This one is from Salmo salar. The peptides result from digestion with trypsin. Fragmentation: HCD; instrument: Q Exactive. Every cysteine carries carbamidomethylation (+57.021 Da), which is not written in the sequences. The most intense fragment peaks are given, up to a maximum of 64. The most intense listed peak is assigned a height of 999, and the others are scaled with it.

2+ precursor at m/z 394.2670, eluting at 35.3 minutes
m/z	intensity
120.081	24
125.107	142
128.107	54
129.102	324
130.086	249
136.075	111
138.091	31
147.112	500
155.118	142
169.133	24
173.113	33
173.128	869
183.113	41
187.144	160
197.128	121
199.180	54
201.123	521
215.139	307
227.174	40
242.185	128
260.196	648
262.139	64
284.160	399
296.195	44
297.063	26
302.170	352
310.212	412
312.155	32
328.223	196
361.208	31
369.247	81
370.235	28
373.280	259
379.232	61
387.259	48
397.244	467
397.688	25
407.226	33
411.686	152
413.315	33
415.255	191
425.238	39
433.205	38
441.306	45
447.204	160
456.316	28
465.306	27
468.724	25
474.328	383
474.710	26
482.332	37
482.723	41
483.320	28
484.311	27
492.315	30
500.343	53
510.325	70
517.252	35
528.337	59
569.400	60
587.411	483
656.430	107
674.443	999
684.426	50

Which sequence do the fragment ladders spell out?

Precursor (2+) at m/z 394.2670: neutral mass 786.519 Da.

y ions in order from the C-terminus, measured from water plus a proton (19.018):
y1 147.112: +128.094 = K
y2 260.196: +113.084 = L/I
y3 373.280: +113.084 = L/I
y4 474.328: +101.048 = T
y5 587.411: +113.083 = L/I
y6 674.443: +87.032 = S
Whole peptide (MH+) minus the last y ion: 113.08 = L/I

b ladder as read from the N-terminus, with a proton (1.007) as the base:
b2 201.123: +200.116 = tentatively L/I + S, or T + V, order unknown
b4 415.255: +214.132 = tentatively L/I + T, order unknown
b5 528.337: +113.082 = L/I
Delta mass, final b ion to full peptide (MH+ minus water): 241.18 = tentatively K + L/I, order unknown

The spectrum matches LSLTLLK, whose calculated mass is 786.521 Da. The ladders do not distinguish L from I.

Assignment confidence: firm, 99%
Peak identities: y1-H2O at 129.10 | y1-NH3 at 130.09 | y1 at 147.11 | a2 at 173.13 | b2-H2O at 183.11 | int. LT-CO at 187.14 | int. LT-H2O at 197.13 | int. LL-CO at 199.18 | b2 at 201.12 | int. LT at 215.14 | int. LL at 227.17 | y2-H2O at 242.19 | y2 at 260.20 | int. SLT-H2O at 284.16 | b3-H2O at 296.20 | int. SLT at 302.17 | int. LTL-H2O at 310.21 | int. LTL at 328.22 | y3 at 373.28 | a4 at 387.26 | b4-H2O at 397.24 | b4 at 415.26 | int. LTLL at 441.31 | y4-H2O at 456.32 | y4 at 474.33 | a5 at 500.34 | b5-H2O at 510.33 | b5 at 528.34 | y5-H2O at 569.40 | y5 at 587.41 | y6-H2O at 656.43 | y6 at 674.44